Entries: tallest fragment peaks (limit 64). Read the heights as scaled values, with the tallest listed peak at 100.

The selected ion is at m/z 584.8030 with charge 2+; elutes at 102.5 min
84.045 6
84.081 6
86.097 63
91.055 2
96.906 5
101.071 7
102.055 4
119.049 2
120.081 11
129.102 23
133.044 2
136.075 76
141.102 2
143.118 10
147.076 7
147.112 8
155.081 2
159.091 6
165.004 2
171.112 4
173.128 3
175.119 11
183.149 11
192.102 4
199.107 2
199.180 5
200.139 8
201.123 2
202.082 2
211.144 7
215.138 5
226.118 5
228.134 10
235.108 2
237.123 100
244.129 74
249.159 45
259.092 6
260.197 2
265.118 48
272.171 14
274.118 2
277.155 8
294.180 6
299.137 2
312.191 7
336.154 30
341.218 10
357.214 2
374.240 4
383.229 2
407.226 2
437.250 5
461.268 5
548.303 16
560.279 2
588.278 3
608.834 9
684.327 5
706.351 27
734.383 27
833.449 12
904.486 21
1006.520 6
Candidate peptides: {"TYAVWSSNIK": "99%"}
Mods: none; Share of listed intensity explained: 59%; Backbone bonds with an ion: 8 of 9
Fragment annotation:
84.081 imm K-NH3
86.097 imm L/I
129.102 y1-H2O
136.075 imm Y
143.118 int. AV-CO
147.112 y1
159.091 imm W
171.112 int. AV
200.139 int. NI-CO
202.082 int. SN
228.134 int. NI
235.108 int. YA
237.123 a2
260.197 y2
265.118 b2
274.118 int. WS
336.154 b3
357.214 y3-NH3
374.240 y3
461.268 y4
548.303 y5
734.383 y6
833.449 y7
904.486 y8

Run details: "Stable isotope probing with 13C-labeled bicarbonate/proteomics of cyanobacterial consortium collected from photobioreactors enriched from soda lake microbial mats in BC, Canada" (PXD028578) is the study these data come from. Experimental condition: organism: cyanobacterial consortium (Candidatus Phormidium alkaliphilum with heterotrophic bacteria); material: cell pellet; treatment: 13C-bicarbonate (2% 13C); setting: stirred photobioreactor, 16:8 h light:dark. Digestion was done with trypsin. Instrument: Q Exactive, HCD.